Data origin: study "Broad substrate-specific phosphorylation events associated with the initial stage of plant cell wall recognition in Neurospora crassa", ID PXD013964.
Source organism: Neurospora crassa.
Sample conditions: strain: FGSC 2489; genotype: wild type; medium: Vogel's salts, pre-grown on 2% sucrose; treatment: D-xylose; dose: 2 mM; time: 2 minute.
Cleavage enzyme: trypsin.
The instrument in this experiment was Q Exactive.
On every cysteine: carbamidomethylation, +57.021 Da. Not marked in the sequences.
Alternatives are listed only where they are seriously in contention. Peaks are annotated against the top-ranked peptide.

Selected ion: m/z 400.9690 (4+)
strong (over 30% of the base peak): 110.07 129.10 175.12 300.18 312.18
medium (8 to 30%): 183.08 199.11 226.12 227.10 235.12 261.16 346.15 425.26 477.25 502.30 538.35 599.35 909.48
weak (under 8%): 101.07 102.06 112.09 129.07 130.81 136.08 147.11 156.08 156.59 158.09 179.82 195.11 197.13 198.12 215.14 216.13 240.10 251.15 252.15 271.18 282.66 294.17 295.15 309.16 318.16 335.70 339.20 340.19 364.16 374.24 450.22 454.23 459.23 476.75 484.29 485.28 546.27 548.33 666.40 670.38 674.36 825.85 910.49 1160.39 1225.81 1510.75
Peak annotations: 175.12 is y1 +R, 312.18 is y2 +H, 156.59 is y2++, 425.26 is y3 +I, 538.35 is y4 +L, 666.40 is y5 +Q, 909.48 is y7 +NE, 235.12 is b2 +HP, 364.16 is b3 +E, 477.25 is b4 +L, 158.09 is y1-NH3, 294.17 is y2-H2O, 295.15 is y2-NH3, 346.15 is b3-H2O, 459.23 is b4-H2O, 546.27 is b5-H2O, 674.36 is b6-H2O, 198.12 is SK-H2O internal, 199.11 is PE-CO internal, 216.13 is SK internal, 227.10 is PE internal, 251.15 is IH internal, 340.19 is PEL internal, 101.07 is Imm-Q, 102.06 is Imm-E, 110.07 is Imm-H, 112.09 is Imm-R-NH3
Putative peptide: HPELSKNEQLIHR
Confidence in the match: secure
Alternatives: n/a
Modified residues: none
Calculated mass: 1599.8481 Da
Bonds covered: 9 of 12
Order taken from the database: H1-P2, S5-K6, N7-E8